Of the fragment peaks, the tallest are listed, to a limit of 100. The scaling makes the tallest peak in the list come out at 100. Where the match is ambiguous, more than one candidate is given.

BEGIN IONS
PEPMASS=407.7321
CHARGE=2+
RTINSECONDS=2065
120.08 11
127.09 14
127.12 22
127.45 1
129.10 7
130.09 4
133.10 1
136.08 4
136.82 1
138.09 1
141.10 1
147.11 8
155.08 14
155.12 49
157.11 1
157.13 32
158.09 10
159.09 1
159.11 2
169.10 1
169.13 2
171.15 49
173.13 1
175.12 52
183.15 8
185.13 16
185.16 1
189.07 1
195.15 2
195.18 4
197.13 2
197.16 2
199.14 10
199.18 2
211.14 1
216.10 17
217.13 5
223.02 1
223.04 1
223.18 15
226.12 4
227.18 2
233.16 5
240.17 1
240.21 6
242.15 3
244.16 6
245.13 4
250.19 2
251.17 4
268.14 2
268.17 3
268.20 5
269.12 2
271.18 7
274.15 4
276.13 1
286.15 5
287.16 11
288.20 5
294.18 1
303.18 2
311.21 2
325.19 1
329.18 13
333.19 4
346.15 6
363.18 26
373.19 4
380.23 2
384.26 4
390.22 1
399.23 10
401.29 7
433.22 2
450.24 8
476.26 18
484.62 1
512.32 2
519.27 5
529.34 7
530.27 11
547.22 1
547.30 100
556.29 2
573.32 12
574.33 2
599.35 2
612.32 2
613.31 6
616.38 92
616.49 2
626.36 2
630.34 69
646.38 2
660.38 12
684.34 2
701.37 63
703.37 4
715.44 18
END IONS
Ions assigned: 175.12 (y1) | 363.18 (y3) | 476.26 (y4) | 573.32 (y5) | 287.16 (y5^2) | 630.34 (y6) | 701.37 (y7) | 185.13 (b2) | 242.15 (b3) | 157.11 (y1-18) | 158.09 (y1-17) | 346.15 (y3-17) | 556.29 (y5-17) | 613.31 (y6-17) | 684.34 (y7-17) | 157.13 (a2) | 226.12 (internal AGP) | 268.17 (internal GPI) | 325.19 (internal GPIG)
Proposed peptide: IAGPIGMR (0.99)
PTMs: none
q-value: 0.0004
Source protein: Piwi-like protein 2 (Piwil2, Q8CDG1)

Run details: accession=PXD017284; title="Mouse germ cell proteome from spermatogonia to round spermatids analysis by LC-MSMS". Sample source (organism): Mus musculus. Sample conditions: material: male germ cells; fraction: fraction 5. The proteins were cleaved with trypsin. Instrument = Q Exactive HF; fragmentation = HCD.